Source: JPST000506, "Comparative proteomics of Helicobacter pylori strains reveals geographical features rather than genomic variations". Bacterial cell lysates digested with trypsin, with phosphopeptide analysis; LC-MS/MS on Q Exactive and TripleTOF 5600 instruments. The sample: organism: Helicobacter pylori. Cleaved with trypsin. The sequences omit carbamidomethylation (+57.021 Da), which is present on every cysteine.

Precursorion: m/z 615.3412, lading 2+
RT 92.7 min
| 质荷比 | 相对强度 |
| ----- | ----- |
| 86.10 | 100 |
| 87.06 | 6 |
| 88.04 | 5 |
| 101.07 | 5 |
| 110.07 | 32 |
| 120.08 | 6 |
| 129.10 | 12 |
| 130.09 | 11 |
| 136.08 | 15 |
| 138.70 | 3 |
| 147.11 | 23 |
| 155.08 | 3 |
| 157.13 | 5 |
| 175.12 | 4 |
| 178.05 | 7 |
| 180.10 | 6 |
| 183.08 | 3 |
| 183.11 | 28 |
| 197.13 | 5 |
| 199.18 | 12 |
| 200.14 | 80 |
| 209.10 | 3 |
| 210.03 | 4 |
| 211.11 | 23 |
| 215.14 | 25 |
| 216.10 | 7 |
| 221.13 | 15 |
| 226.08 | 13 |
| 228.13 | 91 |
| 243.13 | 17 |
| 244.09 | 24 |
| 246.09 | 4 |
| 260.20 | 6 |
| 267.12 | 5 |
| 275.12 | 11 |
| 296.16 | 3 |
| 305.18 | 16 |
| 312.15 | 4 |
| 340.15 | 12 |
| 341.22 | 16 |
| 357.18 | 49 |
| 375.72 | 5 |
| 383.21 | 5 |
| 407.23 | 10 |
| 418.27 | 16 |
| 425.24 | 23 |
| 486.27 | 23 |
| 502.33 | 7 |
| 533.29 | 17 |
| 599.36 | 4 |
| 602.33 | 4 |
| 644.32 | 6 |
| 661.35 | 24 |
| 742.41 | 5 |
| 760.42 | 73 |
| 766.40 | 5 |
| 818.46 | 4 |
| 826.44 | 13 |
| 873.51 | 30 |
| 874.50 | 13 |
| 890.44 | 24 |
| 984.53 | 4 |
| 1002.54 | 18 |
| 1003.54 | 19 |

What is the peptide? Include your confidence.
LNEIVQDIGTK [firm, 99%]

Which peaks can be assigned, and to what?
y1 147.11
y3 305.18
y4 418.27
y5 533.29
y6 661.35
y7 760.42
y8 873.51
y9 1002.54
b2 228.13
b3 357.18
y1-H2O 129.10
y1-NH3 130.09
y6-NH3 644.32
y7-H2O 742.41
b2-NH3 211.11
b3-NH3 340.15
a2 200.14
int. EI-CO 215.14
int. NE-CO 216.10
int. NE-H2O 226.08
int. EI 243.13
int. NE 244.09
int. IVQ 341.22
imm. L/I 86.10
imm. N 87.06
imm. D 88.04
imm. Q 101.07
y9 isotope 1003.54

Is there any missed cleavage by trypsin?
No.